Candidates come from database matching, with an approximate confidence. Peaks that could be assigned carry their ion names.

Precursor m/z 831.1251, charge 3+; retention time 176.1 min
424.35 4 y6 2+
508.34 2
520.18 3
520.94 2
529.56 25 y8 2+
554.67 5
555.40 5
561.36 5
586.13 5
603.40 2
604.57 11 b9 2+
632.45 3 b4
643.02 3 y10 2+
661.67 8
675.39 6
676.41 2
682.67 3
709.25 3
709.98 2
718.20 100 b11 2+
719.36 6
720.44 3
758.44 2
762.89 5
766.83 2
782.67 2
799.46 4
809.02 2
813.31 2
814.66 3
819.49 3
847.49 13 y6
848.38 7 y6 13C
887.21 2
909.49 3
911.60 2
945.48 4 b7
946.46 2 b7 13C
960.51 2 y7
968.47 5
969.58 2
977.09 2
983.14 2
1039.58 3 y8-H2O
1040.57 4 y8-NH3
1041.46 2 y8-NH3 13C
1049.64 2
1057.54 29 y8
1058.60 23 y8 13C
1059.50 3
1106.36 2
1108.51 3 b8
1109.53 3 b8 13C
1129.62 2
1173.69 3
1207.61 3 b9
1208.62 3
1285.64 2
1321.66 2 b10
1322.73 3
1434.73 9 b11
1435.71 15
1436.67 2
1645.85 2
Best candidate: (tmt)-AFLASPEYVNLPINGN(deam)GK(tmt)Q [0.65] or (tmt)-AFLASPEYVNLPIN(deam)GNGK(tmt)Q [0.25] or (tmt)-AFLASPEYVNLPINGNGK(tmt)Q(deam) [0.05]
Positional isomers that this scan does not fully resolve.
Taxon: Homo sapiens; Neutral mass: 2490.353 Da

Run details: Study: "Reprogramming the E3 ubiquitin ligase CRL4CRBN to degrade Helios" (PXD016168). The biological material was derived from Homo sapiens. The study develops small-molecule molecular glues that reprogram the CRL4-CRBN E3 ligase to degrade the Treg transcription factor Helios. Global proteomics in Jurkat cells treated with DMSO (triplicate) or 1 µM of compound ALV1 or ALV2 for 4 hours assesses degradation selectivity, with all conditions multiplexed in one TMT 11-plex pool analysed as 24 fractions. Recorded for this sample: run type: fraction series; strain: Jurkat; material: cells; health: T-cell acute lymphoblastic leukemia cell line; time: 4 hours; tmt channels: vehicle (DMSO) x3, ALV1 1 µM, ALV2 1 µM; fraction: 2. enzyme=trypsin. Measured on Orbitrap Fusion Lumos (CID). The fragment scans are low resolution (about ±0.5 m/z).